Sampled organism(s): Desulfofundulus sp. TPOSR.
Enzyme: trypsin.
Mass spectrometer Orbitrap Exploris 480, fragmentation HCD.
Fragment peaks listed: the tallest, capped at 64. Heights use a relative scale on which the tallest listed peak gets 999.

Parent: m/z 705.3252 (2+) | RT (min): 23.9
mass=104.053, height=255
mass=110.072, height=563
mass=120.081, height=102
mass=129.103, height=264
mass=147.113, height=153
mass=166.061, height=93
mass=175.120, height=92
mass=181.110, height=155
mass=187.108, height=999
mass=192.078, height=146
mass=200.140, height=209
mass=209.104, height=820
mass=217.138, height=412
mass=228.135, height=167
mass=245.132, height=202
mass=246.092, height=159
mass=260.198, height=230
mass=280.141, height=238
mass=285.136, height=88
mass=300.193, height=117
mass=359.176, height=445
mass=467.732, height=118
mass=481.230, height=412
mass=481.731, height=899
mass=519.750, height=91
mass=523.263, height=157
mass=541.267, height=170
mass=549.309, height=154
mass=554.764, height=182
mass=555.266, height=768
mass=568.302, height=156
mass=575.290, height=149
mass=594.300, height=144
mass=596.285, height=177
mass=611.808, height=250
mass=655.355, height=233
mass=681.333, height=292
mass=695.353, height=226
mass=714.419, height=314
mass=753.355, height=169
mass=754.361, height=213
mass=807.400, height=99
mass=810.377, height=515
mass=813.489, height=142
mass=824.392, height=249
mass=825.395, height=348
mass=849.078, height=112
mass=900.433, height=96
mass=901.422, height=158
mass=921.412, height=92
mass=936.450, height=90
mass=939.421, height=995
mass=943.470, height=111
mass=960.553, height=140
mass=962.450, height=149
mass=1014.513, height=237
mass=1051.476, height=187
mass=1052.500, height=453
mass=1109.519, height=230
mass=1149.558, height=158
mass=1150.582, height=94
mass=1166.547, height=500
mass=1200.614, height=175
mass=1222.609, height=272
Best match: MNLDETQASWSK [strong, 90%]
Modifications: none
Chemical formula: C59H92N16O22S
Theoretical neutral mass: 1408.6293 Da
Precursor mass error: +4.7 ppm
Backbone bonds with an ion: 5 of 11
Precursor neutral mass: 1408.636 Da
Order not fixed by the main ion series: M1-N2, T6-S11
Fragment assignments: {"immonium M": 104.053, "y1-H2O": 129.103, "y1": 147.113, "b2": 246.092, "b3": 359.176, "y7": 807.400, "y8": 936.450, "y9": 1051.476}